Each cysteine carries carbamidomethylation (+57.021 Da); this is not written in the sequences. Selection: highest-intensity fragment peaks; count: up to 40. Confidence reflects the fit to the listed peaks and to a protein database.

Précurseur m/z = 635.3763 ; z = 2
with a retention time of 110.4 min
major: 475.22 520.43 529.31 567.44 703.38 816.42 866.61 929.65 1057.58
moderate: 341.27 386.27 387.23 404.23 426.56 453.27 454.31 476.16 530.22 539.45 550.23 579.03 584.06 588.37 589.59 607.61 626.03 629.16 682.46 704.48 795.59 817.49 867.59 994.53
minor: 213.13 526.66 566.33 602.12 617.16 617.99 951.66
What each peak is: 404.23 y3+ +QEK | 475.22 y4+ +A | 588.37 y5+ +L | 703.38 y6+ +D | 816.42 y7+ +L | 929.65 y8+ +L | 1057.58 y9+ +Q | 529.31 y9++ | 579.03 y10++ +V | 213.13 b2+ +LV | 341.27 b3+ +Q | 454.31 b4+ +L | 567.44 b5+ +L | 682.46 b6+ +D | 795.59 b7+ +L | 866.61 b8+ +A | 994.53 b9+ +Q | 386.27 y3-H2O+ | 387.23 y3-NH3+ | 539.45 a5+ | 476.16 y4+ M+1 | 704.48 y6+ M+1 | 817.49 y7+ M+1 | 867.59 b8+ M+1
Proposed sequence: LVQLLDLAQEK [99%]
Modifications: none | Chemical formula: C57H100N14O18 | Precursor mass error: +3.2 ppm | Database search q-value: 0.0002 | Residues whose order the peaks leave open: E10-K11

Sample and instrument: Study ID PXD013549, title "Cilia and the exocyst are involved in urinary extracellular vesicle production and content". Sample species: Canis lupus familiaris. Conditions of this sample: strain: MDCK; material: extracellular vesicles from conditioned medium; medium: MEM with 5% exosome-depleted FBS; extract: ultracentrifugation pellet, tryptic digest. Proteolysis was carried out with trypsin. The instrument in this experiment was LTQ Orbitrap Elite. Fragments were measured at unit resolution, so match them within 0.5 m/z.